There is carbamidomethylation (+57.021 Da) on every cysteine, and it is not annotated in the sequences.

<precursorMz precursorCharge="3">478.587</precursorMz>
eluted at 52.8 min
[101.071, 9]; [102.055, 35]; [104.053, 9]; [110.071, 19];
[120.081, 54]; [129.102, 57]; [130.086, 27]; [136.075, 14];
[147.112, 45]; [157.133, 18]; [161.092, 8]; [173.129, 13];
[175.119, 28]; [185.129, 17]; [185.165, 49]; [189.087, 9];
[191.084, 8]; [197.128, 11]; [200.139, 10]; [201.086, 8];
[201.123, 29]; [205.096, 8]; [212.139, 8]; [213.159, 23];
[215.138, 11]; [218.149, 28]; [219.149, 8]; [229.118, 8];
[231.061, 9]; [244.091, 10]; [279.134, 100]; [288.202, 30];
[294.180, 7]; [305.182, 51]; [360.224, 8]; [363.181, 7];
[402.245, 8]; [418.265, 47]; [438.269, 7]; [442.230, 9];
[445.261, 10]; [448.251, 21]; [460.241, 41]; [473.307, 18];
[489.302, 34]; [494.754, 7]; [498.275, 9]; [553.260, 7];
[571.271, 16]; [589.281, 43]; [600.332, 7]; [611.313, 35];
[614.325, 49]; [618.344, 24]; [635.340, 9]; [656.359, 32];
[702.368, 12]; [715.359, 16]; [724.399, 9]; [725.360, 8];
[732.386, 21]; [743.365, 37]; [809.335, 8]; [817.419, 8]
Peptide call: KTTEELNEALSAK
Estimated confidence: 99%
Runners-up: n/a
Matched intensity: 42%
Cleavages seen: 9 of 12
Precursor neutral mass: 1432.739 Da
Order taken from the database: K1-E4
Labelled peaks:
[101.071, 9] <?>; [102.055, 35] <immonium E>; [104.053, 9] <?>; [110.071, 19] <?>;
[120.081, 54] <?>; [129.102, 57] <y(1)-H2O>; [130.086, 27] <y(1)-NH3>; [136.075, 14] <?>;
[147.112, 45] <y(1)>; [157.133, 18] <?>; [161.092, 8] <?>; [173.129, 13] <?>;
[175.119, 28] <?>; [185.129, 17] <?>; [185.165, 49] <?>; [189.087, 9] <?>;
[191.084, 8] <?>; [197.128, 11] <?>; [200.139, 10] <y(2)-H2O>; [201.086, 8] <?>;
[201.123, 29] <y(2)-NH3>; [205.096, 8] <?>; [212.139, 8] <b(2)-H2O>; [213.159, 23] <?>;
[215.138, 11] <?>; [218.149, 28] <y(2)>; [219.149, 8] <?>; [229.118, 8] <?>;
[231.061, 9] <?>; [244.091, 10] <?>; [279.134, 100] <?>; [288.202, 30] <?>;
[294.180, 7] <?>; [305.182, 51] <y(3)>; [360.224, 8] <?>; [363.181, 7] <?>;
[402.245, 8] <?>; [418.265, 47] <y(4)>; [438.269, 7] <?>; [442.230, 9] <b(4)-H2O>;
[445.261, 10] <?>; [448.251, 21] <?>; [460.241, 41] <b(4)>; [473.307, 18] <?>;
[489.302, 34] <y(5)>; [494.754, 7] <?>; [498.275, 9] <?>; [553.260, 7] <?>;
[571.271, 16] <b(5)-H2O>; [589.281, 43] <b(5)>; [600.332, 7] <y(6)-H2O>; [611.313, 35] <?>;
[614.325, 49] <?>; [618.344, 24] <y(6)>; [635.340, 9] <?>; [656.359, 32] <?>;
[702.368, 12] <b(6)>; [715.359, 16] <y(7)-NH3>; [724.399, 9] <?>; [725.360, 8] <?>;
[732.386, 21] <y(7)>; [743.365, 37] <?>; [809.335, 8] <?>; [817.419, 8] <?>

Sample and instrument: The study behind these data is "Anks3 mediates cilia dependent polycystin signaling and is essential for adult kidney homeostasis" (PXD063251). Origin (species): Mus musculus. The peptides result from digestion with trypsin. Instrument of acquisition: Q Exactive Plus.